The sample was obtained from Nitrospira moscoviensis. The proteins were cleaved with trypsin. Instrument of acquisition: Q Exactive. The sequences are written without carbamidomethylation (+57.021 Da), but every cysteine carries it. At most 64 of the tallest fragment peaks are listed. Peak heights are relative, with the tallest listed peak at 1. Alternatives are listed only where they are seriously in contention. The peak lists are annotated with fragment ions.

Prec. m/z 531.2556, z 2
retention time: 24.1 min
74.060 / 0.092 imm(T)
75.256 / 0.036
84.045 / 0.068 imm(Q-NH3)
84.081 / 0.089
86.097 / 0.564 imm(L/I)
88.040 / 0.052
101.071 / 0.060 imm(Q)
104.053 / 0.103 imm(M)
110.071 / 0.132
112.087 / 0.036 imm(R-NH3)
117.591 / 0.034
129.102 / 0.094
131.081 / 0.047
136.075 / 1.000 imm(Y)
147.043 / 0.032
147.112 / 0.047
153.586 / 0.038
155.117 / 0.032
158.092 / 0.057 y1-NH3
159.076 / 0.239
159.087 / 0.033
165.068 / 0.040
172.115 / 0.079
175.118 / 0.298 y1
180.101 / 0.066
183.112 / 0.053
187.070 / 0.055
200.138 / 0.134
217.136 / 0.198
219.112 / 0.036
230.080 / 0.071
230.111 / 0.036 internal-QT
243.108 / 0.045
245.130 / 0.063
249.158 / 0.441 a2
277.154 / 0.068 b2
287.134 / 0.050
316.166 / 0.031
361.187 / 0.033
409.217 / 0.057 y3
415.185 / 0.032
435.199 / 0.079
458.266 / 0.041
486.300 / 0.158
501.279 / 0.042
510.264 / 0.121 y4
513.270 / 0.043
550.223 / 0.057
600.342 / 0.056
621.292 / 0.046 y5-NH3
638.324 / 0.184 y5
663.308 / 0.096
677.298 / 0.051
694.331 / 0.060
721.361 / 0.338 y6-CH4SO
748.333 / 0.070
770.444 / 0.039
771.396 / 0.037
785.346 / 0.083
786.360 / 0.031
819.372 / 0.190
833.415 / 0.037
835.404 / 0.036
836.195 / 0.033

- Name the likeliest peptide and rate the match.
  - YLM(ox)QTYAR [0.99]
Further peaks fit a co-eluting peptide: MLAAECGGVR (2+), giving b2 245.130, b3 316.166, y6 677.298, y7 748.333, y8 819.372